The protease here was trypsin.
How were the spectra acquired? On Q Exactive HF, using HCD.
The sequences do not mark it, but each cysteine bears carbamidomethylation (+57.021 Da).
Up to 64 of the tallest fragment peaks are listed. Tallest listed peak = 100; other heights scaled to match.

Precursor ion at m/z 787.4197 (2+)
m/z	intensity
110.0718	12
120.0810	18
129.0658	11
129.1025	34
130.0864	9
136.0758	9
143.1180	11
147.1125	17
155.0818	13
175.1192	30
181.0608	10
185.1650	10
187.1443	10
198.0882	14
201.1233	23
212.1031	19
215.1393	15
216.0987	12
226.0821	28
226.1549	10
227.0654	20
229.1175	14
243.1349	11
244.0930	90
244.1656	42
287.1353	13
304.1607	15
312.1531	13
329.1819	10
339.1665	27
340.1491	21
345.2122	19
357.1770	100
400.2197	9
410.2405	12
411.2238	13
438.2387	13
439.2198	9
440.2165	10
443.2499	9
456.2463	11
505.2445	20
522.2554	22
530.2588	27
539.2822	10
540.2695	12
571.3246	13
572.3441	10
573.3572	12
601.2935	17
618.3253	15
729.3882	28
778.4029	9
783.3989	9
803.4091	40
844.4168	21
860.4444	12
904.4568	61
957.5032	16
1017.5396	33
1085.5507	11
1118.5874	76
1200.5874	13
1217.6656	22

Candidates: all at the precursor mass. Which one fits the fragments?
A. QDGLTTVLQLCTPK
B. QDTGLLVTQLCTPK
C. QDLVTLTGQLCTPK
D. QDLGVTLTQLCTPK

Result: C, QDLVTLTGQLCTPK.

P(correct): 0.99
Ion assignments: 147.1125 [y1], 244.1656 [y2], 345.2122 [y3], 505.2445 [y4], 618.3253 [y5], 803.4091 [y7], 904.4568 [y8], 1017.5396 [y9], 1118.5874 [y10], 1217.6656 [y11], 244.0930 [b2], 357.1770 [b3], 456.2463 [b4], 129.1025 [y1-18], 130.0864 [y1-17], 226.1549 [y2-18], 226.0821 [b2-18], 227.0654 [b2-17], 339.1665 [b3-18], 340.1491 [b3-17], 438.2387 [b4-18], 439.2198 [b4-17], 539.2822 [b5-18], 540.2695 [b5-17], 216.0987 [a2], 329.1819 [a3], 187.1443 [internal-TL-28], 201.1233 [internal-VT], 215.1393 [internal-TL], 229.1175 [internal-DL], 287.1353 [internal-TGQ], 400.2197 [internal-LTGQ]